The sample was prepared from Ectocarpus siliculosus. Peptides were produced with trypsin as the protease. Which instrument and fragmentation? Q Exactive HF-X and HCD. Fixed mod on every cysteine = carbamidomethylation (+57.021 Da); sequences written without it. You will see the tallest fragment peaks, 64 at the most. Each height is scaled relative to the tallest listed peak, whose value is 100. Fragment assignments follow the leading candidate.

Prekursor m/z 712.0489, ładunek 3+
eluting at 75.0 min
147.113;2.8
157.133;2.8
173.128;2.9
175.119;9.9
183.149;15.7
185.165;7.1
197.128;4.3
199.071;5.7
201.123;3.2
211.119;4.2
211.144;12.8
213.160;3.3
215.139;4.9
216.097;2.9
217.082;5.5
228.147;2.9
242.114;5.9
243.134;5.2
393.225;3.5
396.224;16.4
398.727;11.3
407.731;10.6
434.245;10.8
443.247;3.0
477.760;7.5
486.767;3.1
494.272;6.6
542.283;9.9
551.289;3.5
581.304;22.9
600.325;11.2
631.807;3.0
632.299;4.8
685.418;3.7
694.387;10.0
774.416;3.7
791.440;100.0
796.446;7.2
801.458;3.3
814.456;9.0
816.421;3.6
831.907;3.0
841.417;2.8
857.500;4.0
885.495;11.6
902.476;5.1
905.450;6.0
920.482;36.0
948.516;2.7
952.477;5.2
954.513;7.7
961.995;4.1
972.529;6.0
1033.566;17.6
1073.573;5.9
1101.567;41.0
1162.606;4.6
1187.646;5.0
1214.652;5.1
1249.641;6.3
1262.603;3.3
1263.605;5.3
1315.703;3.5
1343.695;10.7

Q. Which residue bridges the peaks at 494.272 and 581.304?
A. A difference of 87.032 is observed; it matches serine (S), residue mass 87.032.

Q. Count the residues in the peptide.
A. Residue count: 20.

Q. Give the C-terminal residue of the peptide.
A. R, that is, arginine.

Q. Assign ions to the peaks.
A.
175.119  y1
393.225  y3
494.272  y4
581.304  y5
694.387  y6
791.440  y7
396.224  y7^2
920.482  y8
1033.566  y9
1162.606  y10
1249.641  y11
228.147  b2
600.325  b6
814.456  b8
407.731  b8^2
885.495  b9
443.247  b9^2
972.529  b10
486.767  b10^2
1101.567  b11
551.289  b11^2
1214.652  b12
1343.695  b13
774.416  y7-17
902.476  y8-18
211.119  b2-17
796.446  b8-18
398.727  b8-18^2
434.245  b9-18^2
954.513  b10-18
477.760  b10-18^2
542.283  b11-18^2
857.500  a9
1073.573  a11
1315.703  a13
173.128  internal LS-28
183.149  internal PL-28
197.128  internal LT-18
199.071  internal SE-18
201.123  internal LS
211.144  internal PL
215.139  internal LT
217.082  internal SE
243.134  internal EI

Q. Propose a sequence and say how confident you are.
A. {"ARPAGFLTASEIEPLSTAFR": "99%"}

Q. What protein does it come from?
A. Thioredoxin (Esi_0023_0152, D8LJ01), residues 427 to 446.

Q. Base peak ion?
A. The peak at m/z 791.440 belongs to y7, i.e. the last 7 residues (PLSTAFR), charge 1+.